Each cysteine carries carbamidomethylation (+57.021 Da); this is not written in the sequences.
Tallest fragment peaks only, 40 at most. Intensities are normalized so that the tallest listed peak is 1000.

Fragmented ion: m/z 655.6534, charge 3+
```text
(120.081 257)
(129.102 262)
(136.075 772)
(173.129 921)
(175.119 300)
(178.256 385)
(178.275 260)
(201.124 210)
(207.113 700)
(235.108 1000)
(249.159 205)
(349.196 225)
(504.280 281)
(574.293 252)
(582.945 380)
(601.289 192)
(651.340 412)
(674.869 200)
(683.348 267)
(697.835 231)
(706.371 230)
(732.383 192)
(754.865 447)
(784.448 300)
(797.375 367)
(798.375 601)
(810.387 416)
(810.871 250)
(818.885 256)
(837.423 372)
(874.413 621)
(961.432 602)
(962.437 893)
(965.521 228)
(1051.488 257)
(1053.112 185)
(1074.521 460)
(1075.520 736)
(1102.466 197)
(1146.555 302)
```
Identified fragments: 175.12 [y1] | 504.28 [y4] | 651.34 [y5] | 837.42 [y6] | 965.52 [y7] | 697.84 [y11^2] | 754.87 [y12^2] | 818.89 [y13^2] | 201.12 [b2] | 810.39 [y13-NH3^2] | 874.41 [y14-NH3^2] | 173.13 [a2] | 120.08 [imm(F)]
Interpretation: SLQQNADNEKWFSLER
How sure: 0.99
Elemental formula: C85H129N25O29
Mass error: -0.2 ppm
Intensity explained: 32%
Backbone bonds with an ion: 9 of 15
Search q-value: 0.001
Measured neutral mass: 1963.938 Da
Residues whose order the peaks leave open: S1-L2, A6-E9, S13-E15

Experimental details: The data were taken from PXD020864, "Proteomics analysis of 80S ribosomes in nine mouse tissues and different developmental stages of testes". Taxonomy: Mus musculus. Recorded for this sample: material: brain; time: adult; extract: 80S ribosome (monosome) proteins. Peptides were produced with trypsin as the protease. Instrument and fragmentation method: Orbitrap Fusion Lumos, HCD.